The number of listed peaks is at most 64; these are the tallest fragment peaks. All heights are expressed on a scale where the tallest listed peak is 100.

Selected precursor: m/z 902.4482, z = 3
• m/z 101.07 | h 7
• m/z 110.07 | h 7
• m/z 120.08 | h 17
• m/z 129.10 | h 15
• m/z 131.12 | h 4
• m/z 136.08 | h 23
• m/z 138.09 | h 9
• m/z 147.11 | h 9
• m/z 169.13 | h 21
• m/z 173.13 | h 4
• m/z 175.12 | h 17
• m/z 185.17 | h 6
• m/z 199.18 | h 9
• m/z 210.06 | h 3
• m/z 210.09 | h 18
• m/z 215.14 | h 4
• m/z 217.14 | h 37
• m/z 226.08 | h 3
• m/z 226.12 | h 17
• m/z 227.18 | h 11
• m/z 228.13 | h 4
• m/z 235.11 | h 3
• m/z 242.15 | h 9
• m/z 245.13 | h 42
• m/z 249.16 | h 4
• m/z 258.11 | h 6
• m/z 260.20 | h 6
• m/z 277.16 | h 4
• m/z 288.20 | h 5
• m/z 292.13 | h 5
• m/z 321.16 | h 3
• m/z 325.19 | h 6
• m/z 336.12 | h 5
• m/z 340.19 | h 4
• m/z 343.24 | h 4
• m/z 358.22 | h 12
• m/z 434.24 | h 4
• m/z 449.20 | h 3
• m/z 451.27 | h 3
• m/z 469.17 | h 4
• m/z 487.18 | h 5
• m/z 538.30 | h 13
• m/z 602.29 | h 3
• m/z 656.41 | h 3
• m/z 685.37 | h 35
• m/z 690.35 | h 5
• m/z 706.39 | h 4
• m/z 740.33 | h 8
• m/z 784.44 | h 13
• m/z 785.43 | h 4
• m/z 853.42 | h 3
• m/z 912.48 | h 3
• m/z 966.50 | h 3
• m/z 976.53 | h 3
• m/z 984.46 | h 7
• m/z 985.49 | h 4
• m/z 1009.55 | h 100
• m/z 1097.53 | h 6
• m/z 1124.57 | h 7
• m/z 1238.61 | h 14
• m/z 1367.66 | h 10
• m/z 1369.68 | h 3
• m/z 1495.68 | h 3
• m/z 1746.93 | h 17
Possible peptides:
  IMIYGDYQLLQENDPQVFSYLR (prob. 99%)
Chemical formula: C124H185N29O37S
Mass error: +0.8 ppm
Share of listed intensity explained: 70%
Bonds covered: 14 of 21
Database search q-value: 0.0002
Species: Bacillus subtilis
Neutral mass: 2704.323 Da
Stretches of unproven order: I1-M2, Y4-Q8, L10-Q11, P15-Q16
Peak assignments:
1009.55 → y8
245.13 → b2
217.14 → a2
685.37 → y5
136.08 → imm(Y)
175.12 → y1
226.12 → int(PQ)
120.08 → imm(F)
1238.61 → y10
538.30 → y4
784.44 → y6
358.22 → b3
227.18 → int(LL)
1367.66 → y11
199.18 → int(LL-CO)
242.15 → int(QL)
101.07 → imm(Q)
1124.57 → y9
984.46 → b8
325.19 → int(PQV)
1097.53 → b9
258.11 → int(QE)
336.12 → int(YGD)
288.20 → y2
487.18 → int(QEND)
249.16 → int(IY-CO)
434.24 → y3-NH3
228.13 → int(QV)
277.16 → int(IY)
449.20 → int(IYGD)
451.27 → y3

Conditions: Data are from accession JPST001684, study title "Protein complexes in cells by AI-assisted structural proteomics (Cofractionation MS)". Species sampled: Bacillus subtilis subsp. subtilis str. 168. The sample: strain: 168. The digesting enzyme was trypsin. Acquisition instrument: Q Exactive.